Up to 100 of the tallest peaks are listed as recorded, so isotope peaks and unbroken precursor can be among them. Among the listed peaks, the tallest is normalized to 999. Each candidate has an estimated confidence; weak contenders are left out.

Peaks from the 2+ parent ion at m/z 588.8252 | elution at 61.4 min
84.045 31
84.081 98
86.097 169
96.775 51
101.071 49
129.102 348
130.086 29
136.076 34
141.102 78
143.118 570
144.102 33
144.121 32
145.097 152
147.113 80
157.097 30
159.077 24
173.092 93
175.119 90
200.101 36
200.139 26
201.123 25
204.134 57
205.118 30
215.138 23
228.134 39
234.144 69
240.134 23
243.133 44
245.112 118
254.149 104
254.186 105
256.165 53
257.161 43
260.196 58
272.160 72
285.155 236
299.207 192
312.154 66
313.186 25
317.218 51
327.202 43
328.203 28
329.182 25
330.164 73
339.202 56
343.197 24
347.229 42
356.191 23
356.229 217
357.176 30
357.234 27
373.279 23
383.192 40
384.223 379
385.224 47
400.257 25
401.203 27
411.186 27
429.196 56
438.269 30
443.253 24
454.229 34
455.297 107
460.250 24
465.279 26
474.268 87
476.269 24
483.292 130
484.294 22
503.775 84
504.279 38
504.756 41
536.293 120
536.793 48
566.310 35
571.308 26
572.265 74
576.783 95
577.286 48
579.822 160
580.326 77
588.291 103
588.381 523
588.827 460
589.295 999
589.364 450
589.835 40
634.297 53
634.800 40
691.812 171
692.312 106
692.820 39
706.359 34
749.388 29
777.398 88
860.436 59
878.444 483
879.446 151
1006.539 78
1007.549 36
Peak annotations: y1 +K (147.113), y2 +S (234.144), y3 +L (347.229), y4 +E (476.269), y6 +TE (706.359), y7 +A (777.398), y8 +T (878.444), y9 +K (1006.539), y9²⁺ (503.775), b2 +[+57.0215]-LK (299.207), b3 +T (400.257), y1-H2O (129.102), y1-NH3 (130.086), y8-H2O (860.436), a1 (143.118), precursor-H2O²⁺ (579.822), precursor²⁺ (588.827), int ELS-H2O (312.154), int ELS (330.164), immonium E-H2O (84.045), immonium K-NH3 (84.081), immonium L/I (86.097), a1+i (144.121), y9²⁺+i (504.279), precursor-H2O²⁺+i (580.326), y8+i (879.446), y9+i (1007.549)
First choice: [+57.0215]-LKTATEELSK
How sure: leaning
Competing matches: -
Precursor neutral mass: 1175.636 Da

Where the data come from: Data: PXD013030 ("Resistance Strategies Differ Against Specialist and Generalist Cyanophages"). Conditions of this sample: organism: Synechococcus; treatment: cyanophage infection. Digestion protease: trypsin. Mass spectrometer: Q Exactive. Fragmentation method: HCD.